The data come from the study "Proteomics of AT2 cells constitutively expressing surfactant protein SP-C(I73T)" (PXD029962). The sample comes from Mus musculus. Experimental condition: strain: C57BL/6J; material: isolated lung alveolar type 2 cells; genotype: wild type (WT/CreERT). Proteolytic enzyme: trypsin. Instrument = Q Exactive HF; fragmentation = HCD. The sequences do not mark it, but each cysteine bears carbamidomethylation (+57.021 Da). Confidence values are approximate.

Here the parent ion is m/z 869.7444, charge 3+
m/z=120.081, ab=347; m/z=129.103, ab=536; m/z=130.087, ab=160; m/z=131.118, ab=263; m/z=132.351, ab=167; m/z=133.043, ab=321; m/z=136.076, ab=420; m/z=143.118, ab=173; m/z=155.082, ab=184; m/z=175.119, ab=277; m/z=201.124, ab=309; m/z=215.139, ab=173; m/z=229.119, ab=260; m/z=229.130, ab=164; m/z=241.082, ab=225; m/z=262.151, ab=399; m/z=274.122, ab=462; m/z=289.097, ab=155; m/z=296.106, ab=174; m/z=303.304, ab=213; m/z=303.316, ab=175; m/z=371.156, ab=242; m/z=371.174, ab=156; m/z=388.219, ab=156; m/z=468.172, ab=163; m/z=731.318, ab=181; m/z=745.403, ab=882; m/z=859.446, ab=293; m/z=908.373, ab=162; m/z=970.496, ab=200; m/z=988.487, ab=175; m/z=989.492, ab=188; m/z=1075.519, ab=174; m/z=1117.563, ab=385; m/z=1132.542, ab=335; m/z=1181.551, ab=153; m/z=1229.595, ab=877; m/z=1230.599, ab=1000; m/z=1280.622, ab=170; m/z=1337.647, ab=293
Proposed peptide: QIFCQACLVEEPGSENPCLISR
Reliability: 90%
Modified residues: only the fixed ones | Formula: C109H175N31O37S3 | Calculated monoisotopic mass: 2606.1927 Da | Precursor error: +7.1 ppm | Explained intensity: 51% | Source protein: E3 ubiquitin-protein ligase UBR1 (Ubr1, O70481) | Taxon: Mus musculus | Neutral mass: 2606.211 Da | Residues whose order the peaks leave open: Q1-C7, L8-E11, P17-I20
Fragment ions:
m/z=120.081, ab=347, label=Imm-F; m/z=129.103, ab=536, label=none; m/z=130.087, ab=160, label=none; m/z=131.118, ab=263, label=none; m/z=132.351, ab=167, label=none; m/z=133.043, ab=321, label=Imm-C(cam); m/z=136.076, ab=420, label=none; m/z=143.118, ab=173, label=none; m/z=155.082, ab=184, label=none; m/z=175.119, ab=277, label=y1; m/z=201.124, ab=309, label=none; m/z=215.139, ab=173, label=none; m/z=229.119, ab=260, label=none; m/z=229.130, ab=164, label=none; m/z=241.082, ab=225, label=none; m/z=262.151, ab=399, label=y2; m/z=274.122, ab=462, label=none; m/z=289.097, ab=155, label=none; m/z=296.106, ab=174, label=none; m/z=303.304, ab=213, label=none; m/z=303.316, ab=175, label=none; m/z=371.156, ab=242, label=internal EPGS; m/z=371.174, ab=156, label=internal PCL; m/z=388.219, ab=156, label=none; m/z=468.172, ab=163, label=none; m/z=731.318, ab=181, label=b6-NH3; m/z=745.403, ab=882, label=y6; m/z=859.446, ab=293, label=y7; m/z=908.373, ab=162, label=b7; m/z=970.496, ab=200, label=none; m/z=988.487, ab=175, label=y8; m/z=989.492, ab=188, label=y8 iso1; m/z=1075.519, ab=174, label=y9; m/z=1117.563, ab=385, label=none; m/z=1132.542, ab=335, label=y10; m/z=1181.551, ab=153, label=none; m/z=1229.595, ab=877, label=y11; m/z=1230.599, ab=1000, label=y11 iso1; m/z=1280.622, ab=170, label=none; m/z=1337.647, ab=293, label=none